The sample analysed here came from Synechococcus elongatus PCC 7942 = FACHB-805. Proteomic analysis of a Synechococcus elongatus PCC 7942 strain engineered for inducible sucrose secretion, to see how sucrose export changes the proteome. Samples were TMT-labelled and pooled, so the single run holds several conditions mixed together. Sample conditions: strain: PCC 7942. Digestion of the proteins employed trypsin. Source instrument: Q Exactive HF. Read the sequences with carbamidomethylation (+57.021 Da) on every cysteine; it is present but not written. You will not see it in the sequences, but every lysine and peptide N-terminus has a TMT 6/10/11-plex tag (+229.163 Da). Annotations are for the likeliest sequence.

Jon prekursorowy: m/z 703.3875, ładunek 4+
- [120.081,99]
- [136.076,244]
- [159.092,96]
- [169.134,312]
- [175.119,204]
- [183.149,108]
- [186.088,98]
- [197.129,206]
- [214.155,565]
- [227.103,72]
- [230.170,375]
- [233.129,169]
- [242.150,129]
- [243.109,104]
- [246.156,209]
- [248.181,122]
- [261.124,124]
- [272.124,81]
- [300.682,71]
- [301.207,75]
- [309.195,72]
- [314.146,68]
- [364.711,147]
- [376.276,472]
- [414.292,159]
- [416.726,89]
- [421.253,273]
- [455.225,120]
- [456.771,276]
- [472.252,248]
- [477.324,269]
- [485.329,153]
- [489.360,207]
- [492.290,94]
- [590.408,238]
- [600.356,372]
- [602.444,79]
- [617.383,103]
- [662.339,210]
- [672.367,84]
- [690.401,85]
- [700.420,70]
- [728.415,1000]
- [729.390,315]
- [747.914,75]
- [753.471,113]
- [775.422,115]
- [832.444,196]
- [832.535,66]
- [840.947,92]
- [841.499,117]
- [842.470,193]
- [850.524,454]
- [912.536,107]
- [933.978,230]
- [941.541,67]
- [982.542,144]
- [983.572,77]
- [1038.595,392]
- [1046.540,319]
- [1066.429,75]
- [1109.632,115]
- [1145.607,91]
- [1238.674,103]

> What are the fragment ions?
m/z 175.119: y_1 +R
m/z 246.156: y_2 +A
m/z 472.252: y_4 +PE
m/z 672.367: y_6 +SL
m/z 729.390: y_7 +G
m/z 842.470: y_8 +L
m/z 941.541: y_9 +V
m/z 1038.595: y_10 +P
m/z 1109.632: y_11 +A
m/z 1238.674: y_12 +E
m/z 301.207: b_1 +A
m/z 414.292: b_2 +I
m/z 485.329: b_3 +A
m/z 600.356: b_4 +D
m/z 728.415: b_5 +Q
m/z 841.499: b_6 +I
m/z 912.536: b_7 +A
m/z 983.572: b_8 +A
m/z 455.225: y_4-NH3
m/z 700.420: a_5
m/z 186.088: int(AGG)
m/z 243.109: int(GGQ)
m/z 314.146: int(AGGQ)
m/z 136.076: imm. Y
m/z 230.170: intact tag

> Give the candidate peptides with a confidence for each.
1) AIADQIAAAGGQYLEAPVLGSLPEAR - 99%
Likely co-fragmented peptide: GIM(+15.99)DLGVDVLPYLTK (3+, m/z 703.41): y_1 376.276, y_2 477.324, y_3 590.408, b_4 662.339, y_4 753.471, b_5 775.422, b_6 832.444, y_5 850.524, b_8 1046.540, b_9 1145.607